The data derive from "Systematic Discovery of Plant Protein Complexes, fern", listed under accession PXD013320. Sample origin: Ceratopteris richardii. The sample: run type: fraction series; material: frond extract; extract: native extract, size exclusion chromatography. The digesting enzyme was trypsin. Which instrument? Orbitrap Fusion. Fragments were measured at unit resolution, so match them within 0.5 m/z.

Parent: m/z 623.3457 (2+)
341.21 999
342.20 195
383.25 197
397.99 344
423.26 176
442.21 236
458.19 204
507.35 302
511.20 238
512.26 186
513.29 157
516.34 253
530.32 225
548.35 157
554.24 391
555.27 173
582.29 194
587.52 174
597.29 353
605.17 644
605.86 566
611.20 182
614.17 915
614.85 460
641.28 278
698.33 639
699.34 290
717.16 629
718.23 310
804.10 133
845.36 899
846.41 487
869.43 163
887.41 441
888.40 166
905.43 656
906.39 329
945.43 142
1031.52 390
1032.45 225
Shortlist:
#1 LTSVFGGAATPPK | almost certain
Modified residues: none
Monoisotopic mass: 1244.6765 Da
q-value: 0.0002
Organism: Ceratopteris richardii
Precursor neutral mass: 1244.677 Da
Order not shown by the fragments: L1-T2, S3-V4, G7-A8, P11-K13
Interpreted peaks: 341.21 [y3 +PPK] | 442.21 [y4 +T] | 513.29 [y5 +A] | 641.28 [y7 +GA] | 698.33 [y8 +G] | 845.36 [y9 +F] | 423.26 [y9^2] | 1031.52 [y11 +SV] | 516.34 [y11^2] | 548.35 [b5] | 605.17 [b6 +G] | 905.43 [b10] | 383.25 [b4-18] | 530.32 [b5-18] | 887.41 [b10-18] | 614.17 [precursor-18^2] | 699.34 [y8+i] | 846.41 [y9+i] | 888.40 [b10-18+i] | 906.39 [b10+i] | 1032.45 [y11+i]